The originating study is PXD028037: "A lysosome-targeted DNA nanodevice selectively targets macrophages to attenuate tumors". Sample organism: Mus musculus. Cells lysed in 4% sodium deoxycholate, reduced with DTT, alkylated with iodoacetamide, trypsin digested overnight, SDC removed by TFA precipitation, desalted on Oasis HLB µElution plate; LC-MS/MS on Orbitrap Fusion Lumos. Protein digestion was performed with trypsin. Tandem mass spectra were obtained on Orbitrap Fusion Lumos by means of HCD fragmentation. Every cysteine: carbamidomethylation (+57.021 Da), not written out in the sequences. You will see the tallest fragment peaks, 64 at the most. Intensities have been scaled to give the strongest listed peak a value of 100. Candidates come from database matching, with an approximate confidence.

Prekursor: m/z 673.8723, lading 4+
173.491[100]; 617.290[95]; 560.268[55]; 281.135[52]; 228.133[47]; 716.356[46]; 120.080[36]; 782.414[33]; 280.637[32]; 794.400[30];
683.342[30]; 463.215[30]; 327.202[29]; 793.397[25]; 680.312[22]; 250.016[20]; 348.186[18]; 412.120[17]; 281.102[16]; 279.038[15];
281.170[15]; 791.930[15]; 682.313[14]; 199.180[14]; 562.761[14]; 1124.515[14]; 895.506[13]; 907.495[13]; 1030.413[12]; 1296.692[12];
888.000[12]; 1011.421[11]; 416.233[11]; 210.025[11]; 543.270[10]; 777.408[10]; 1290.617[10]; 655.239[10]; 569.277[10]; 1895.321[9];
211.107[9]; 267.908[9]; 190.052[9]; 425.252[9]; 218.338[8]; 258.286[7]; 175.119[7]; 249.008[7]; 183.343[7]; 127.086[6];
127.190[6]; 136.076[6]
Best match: VQVLQGLTFTLHPGTVTALVGPN(+0.98)GSGK
Confidence: good, 90%
Modified residues: deamidation on N23
Formula: C121H198N32O37
Theoretical neutral mass: 2691.4596 Da
Mass error: +0.2 ppm
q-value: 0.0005
Species: Mus musculus
Observed mass: 2691.460 Da
Stretches of unproven order: V1-Q2, L4-L19, G24-K27
Annotated peaks:
- y4, 348.19
- y5, 463.22
- y6, 560.27
- y6(2+), 280.64
- y7, 617.29
- y8, 716.36
- b2, 228.13
- b3, 327.20
- b2-NH3, 211.11
- b17-H2O(2+), 888.00
- imm F, 120.08